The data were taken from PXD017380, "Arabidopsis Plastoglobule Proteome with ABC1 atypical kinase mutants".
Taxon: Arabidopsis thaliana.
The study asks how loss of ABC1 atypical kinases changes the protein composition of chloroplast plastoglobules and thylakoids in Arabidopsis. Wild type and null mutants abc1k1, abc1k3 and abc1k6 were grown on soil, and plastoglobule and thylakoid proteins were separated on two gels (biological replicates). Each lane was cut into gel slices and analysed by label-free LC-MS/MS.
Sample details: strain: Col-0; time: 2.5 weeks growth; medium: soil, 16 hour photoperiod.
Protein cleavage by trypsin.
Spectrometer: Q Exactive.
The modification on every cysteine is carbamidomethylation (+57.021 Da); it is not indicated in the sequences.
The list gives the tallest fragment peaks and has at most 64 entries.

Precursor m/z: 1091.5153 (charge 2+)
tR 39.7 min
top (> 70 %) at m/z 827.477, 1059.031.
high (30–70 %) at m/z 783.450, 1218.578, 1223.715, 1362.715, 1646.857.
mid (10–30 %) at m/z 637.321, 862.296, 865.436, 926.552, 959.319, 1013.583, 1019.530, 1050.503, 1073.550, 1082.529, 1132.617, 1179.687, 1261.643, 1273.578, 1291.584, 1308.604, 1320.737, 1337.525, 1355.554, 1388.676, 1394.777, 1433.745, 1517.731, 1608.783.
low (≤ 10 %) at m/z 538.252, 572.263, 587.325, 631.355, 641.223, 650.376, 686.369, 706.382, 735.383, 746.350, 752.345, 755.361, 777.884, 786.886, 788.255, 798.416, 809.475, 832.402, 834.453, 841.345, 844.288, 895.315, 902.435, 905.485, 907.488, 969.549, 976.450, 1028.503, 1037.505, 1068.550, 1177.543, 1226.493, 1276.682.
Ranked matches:
  GMDVVDM(+15.99)GNPLSVPVGGATLGR with an aluminium ion in place of three protons (+23.958 Da) (unlocalised)	0.40
  none of these	0.60
Assignments: y7 (631.355); b6 (641.223); b7 (788.255); y9-H2O (809.475); y9 (827.477); y10 (926.552); b9 (959.319); y11 (1013.583); precursor-H2O++ (1082.529); y13 (1223.715); y14-NH3 (1320.737); b13 (1355.554); y15 (1394.777)